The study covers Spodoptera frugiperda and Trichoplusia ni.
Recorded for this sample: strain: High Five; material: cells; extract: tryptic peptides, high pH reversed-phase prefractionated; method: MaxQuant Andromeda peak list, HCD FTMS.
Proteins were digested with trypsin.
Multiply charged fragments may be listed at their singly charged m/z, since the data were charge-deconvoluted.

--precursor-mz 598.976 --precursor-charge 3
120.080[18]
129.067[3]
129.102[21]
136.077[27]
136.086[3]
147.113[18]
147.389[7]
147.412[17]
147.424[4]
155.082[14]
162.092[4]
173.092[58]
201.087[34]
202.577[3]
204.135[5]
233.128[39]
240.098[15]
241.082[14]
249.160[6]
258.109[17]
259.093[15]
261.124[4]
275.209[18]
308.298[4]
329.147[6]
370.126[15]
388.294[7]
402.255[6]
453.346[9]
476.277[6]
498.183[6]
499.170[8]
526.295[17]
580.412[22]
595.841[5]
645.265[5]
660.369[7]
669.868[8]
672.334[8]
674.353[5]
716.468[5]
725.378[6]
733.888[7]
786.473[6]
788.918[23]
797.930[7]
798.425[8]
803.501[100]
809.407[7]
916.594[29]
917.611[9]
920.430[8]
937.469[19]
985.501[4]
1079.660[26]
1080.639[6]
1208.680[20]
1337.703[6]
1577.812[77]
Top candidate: AEQEEEYISNTLLKK - 99%
Mods: none | Elemental formula: C78H127N19O29 | Theoretical neutral mass: 1793.9047 Da | Share of listed intensity explained: 66% | Precursor neutral mass: 1793.906 Da | Stretches of unproven order: A1-E2, N10-L12
Fragment ions:
mz,ion
129.102,y1-H2O
136.077,Imm-Y
147.113,y1
173.092,a2
201.087,b2
240.098,internal EQ-H2O
241.082,internal EE-H2O
258.109,internal EQ
259.093,internal EE
275.209,y2
329.147,b3
388.294,y3
402.255,y7++
595.841,y10-H2O++
660.369,y11-H2O++
716.468,y6
725.378,y12-NH3++
733.888,y12++
786.473,y7-NH3
788.918,y13-H2O++
797.930,y13++
798.425,y13++ M+1
803.501,y7
916.594,y8
1079.660,y9
1208.680,y10
1577.812,y13-NH3